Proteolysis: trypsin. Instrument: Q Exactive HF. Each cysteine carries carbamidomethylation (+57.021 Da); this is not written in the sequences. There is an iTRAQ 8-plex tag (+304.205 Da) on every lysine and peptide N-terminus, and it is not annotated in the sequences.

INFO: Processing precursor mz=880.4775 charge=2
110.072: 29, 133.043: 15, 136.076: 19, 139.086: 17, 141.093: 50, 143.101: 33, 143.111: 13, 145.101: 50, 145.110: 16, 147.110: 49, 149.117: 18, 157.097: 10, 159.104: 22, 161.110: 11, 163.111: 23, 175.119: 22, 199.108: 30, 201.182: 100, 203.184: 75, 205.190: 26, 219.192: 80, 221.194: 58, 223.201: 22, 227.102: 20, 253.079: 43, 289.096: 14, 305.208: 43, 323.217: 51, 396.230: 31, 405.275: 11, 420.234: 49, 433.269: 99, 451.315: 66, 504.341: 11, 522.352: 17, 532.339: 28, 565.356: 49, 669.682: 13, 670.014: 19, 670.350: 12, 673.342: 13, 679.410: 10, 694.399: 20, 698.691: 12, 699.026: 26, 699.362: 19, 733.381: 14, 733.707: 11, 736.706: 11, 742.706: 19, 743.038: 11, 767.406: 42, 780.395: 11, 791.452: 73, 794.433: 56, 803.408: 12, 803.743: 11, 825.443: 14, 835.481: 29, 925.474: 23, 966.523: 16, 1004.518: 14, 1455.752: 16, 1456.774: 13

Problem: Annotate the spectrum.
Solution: 405.28 = a_1; 433.27 = b_1; 451.32 = y_1; 504.34 = a_2; 522.35 = y_2; 532.34 = b_2; 679.41 = b_3; 794.43 = b_4; 835.48 = y_5; 925.47 = b_5; 966.52 = y_6; 1004.52 = b_6-18

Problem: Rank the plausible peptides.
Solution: QVFDMPSEAK (0.99)

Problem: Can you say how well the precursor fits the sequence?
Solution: The calculated m/z equals 880.4791; accordingly, the error equals -1.8 ppm.

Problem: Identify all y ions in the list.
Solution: y1, y2, y5 and y6.

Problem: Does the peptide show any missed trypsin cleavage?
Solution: No, none.

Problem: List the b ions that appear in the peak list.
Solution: b1, b2, b3, b4 and b5.